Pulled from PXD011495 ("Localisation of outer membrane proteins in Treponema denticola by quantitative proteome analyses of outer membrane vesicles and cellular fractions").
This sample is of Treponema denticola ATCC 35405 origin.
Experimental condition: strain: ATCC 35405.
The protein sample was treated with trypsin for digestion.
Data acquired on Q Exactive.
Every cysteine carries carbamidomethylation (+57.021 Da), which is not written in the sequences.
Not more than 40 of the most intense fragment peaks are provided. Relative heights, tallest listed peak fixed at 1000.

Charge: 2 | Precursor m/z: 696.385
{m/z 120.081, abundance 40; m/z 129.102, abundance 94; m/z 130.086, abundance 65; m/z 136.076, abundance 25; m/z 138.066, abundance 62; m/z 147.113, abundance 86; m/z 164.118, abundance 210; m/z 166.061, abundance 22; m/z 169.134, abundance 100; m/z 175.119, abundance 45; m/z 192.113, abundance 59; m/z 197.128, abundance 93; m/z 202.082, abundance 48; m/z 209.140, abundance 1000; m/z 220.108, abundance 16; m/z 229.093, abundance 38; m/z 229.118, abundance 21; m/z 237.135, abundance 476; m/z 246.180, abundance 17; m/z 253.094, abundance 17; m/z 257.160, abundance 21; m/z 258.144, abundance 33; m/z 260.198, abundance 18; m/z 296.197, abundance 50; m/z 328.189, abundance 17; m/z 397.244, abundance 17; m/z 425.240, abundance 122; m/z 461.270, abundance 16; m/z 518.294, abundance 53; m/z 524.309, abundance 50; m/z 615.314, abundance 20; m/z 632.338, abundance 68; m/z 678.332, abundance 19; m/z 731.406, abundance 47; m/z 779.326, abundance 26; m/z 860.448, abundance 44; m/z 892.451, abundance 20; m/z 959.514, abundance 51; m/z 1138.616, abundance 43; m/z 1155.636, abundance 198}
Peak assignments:
y1 147.113
y2 246.180
y4 461.270
y5 518.294
y6 632.338
y7 731.406
y8 860.448
y9 959.514
y11 1155.636
b2 237.135
y1-H2O 129.102
y1-NH3 130.086
y6-NH3 615.314
y11-NH3 1138.616
a2 209.140
int(VP-CO) 169.134
int(VP) 197.128
int(VE) 229.118
int(VPV) 296.197
int(VVE) 328.189
int(PVVE) 425.240
int(PVVEV) 524.309
Sequence: HVPVVEVNGNTVK
Reliability: firm
Modified residues: none; Share of listed intensity explained: 79%; Backbone bonds with an ion: 9 of 12; Protein's organism: Treponema denticola; Observed mass: 1390.755 Da; Stretches of unproven order: H1-V2, P3-V4, N10-T11